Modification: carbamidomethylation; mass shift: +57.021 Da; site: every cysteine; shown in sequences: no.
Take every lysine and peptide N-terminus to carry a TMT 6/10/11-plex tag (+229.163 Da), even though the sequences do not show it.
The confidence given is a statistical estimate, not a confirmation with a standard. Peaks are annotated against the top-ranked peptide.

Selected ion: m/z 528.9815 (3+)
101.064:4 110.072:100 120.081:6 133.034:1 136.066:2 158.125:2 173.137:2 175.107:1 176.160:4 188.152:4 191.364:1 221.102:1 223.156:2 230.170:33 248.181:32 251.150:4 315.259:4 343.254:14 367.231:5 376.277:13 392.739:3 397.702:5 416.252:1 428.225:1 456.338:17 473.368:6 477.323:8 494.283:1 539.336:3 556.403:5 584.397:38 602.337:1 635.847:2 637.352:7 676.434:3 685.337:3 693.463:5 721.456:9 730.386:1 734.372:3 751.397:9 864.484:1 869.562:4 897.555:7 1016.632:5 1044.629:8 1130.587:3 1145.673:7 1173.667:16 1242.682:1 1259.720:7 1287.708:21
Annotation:
  376.277 y1
  477.323 y2
  637.352 y3
  751.397 y4
  864.484 y5
  1242.682 y8
  343.254 b1
  456.338 b2
  584.397 b3
  721.456 b4
  734.372 y4-NH3
  315.259 a1
  556.403 a3
  693.463 a4
  223.156 int. HL-CO
  251.150 int. HL
  110.072 Imm-H
  230.170 tag ion
ID: LLQHLNCTK [0.99]
Molecular formula: C64[13C]8H123N17[15N]2O18S | Precursor error: +0.2 ppm | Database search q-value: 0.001 | Organism: Homo sapiens

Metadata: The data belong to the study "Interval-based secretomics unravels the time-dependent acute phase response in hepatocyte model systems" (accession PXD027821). This sample is of Homo sapiens origin. Sample conditions: material: secretome (cell culture supernatant). Protease for the digest: trypsin. The data come from Q Exactive.